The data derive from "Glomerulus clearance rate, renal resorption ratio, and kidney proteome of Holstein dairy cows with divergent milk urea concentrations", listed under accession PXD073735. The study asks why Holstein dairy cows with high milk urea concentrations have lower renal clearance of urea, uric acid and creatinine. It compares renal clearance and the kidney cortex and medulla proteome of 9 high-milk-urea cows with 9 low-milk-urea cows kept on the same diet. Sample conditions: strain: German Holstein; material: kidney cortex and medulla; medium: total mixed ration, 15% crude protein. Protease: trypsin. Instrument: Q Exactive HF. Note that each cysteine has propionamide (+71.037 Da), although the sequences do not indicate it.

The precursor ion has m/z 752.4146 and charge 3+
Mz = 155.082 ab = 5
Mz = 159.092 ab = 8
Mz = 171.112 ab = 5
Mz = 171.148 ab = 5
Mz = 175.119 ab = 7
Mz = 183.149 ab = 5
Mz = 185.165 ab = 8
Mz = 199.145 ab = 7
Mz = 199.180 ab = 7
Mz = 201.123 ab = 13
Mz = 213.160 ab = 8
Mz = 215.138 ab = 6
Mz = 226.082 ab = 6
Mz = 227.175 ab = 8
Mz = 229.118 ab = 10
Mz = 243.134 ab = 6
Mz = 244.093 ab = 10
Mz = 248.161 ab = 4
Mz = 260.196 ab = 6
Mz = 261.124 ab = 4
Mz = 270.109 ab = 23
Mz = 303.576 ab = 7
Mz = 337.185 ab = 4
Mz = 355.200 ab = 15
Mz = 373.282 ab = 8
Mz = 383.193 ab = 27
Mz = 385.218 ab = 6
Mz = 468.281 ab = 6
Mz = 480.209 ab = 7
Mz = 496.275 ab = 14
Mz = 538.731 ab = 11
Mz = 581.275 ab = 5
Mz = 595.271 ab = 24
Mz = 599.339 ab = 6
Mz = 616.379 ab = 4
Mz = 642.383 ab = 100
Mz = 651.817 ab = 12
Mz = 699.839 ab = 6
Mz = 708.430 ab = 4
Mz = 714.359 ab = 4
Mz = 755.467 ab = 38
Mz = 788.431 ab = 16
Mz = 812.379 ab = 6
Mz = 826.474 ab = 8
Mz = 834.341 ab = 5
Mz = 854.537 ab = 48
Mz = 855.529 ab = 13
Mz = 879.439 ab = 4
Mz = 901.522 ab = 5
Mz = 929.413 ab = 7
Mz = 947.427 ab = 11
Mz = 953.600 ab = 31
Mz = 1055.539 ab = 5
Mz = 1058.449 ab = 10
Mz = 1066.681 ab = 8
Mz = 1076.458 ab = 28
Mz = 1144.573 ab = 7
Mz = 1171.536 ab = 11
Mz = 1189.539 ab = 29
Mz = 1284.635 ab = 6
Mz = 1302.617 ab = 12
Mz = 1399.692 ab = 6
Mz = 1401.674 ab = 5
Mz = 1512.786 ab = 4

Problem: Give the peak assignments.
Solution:
* 260.20 = y2 +IK
* 373.28 = y3 +I
* 642.38 = y6 +PGD
* 755.47 = y7 +L
* 854.54 = y8 +V
* 953.60 = y9 +V
* 1066.68 = y10 +L
* 244.09 = b2 +EN
* 834.34 = b7
* 947.43 = b8 +I
* 1076.46 = b9 +E
* 538.73 = b9++
* 1189.54 = b10 +L
* 595.27 = b10++
* 1302.62 = b11 +L
* 651.82 = b11++
* 1401.67 = b12 +V
* 226.08 = b2-H2O
* 929.41 = b8-H2O
* 1058.45 = b9-H2O
* 1171.54 = b10-H2O
* 1284.64 = b11-H2O
* 155.08 = PG internal
* 171.15 = VV-CO internal
* 185.17 = LV-CO internal
* 199.15 = VV internal
* 199.18 = LL-CO internal
* 201.12 = DI-CO internal
* 213.16 = LV internal
* 215.14 = IE-CO internal
* 227.18 = LL internal
* 229.12 = DI internal
* 243.13 = IE internal
* 496.28 = PGDII internal

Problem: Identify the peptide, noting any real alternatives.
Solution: ENMTDKDIELLVVLPGDIIK, almost certain, 99%
Probably mixed in: DGPLNMILDDGGDLTNLIHTK [z=3] - y2 248.16, b3 270.11, b4 383.19, y3 385.22, y7 826.47